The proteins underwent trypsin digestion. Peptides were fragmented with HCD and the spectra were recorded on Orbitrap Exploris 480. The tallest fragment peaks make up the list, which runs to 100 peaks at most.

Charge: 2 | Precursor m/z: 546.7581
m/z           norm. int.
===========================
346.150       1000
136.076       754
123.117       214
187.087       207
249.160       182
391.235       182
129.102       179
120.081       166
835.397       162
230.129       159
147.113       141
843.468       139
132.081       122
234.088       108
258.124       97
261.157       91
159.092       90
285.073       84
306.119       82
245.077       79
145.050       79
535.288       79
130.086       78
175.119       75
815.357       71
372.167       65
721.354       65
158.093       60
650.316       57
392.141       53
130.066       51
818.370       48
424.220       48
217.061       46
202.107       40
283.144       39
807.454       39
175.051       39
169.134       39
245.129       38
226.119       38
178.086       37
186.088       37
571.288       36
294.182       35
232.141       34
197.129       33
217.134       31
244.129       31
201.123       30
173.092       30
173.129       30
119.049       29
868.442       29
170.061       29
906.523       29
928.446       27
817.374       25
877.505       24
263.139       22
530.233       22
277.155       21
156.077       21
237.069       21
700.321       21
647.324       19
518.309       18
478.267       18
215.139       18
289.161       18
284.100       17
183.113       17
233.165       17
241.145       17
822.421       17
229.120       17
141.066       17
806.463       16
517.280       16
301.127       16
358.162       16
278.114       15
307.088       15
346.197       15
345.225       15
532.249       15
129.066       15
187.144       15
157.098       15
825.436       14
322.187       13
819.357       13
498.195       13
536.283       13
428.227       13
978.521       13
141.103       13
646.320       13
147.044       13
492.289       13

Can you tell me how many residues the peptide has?
Residue count: 10.

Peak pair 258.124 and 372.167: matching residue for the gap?
A gap of 114.043 fits asparagine (N), residue mass 114.043.

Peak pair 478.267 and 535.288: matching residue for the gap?
The gap amounts to 57.021; the matching residue is glycine (G) at residue mass 57.021.

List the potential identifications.
AWNADGSPFK
ID confidence: near certain, 99%
Also possible: none

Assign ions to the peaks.
391.235 y3, 129.102 y1-H2O, 120.081 imm F, 835.397 y8, 230.129 a2, 147.113 y1, 258.124 b2, 159.092 imm W, 535.288 y5, 130.086 y1-NH3, 372.167 b3, 721.354 y7, 650.316 y6, 818.370 y8-NH3, 294.182 y2, 277.155 y2-NH3, 478.267 y4, 517.280 y5-H2O

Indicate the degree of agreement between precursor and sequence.
The theoretical value, m/z 546.7591, yields a relative error of -1.8 ppm.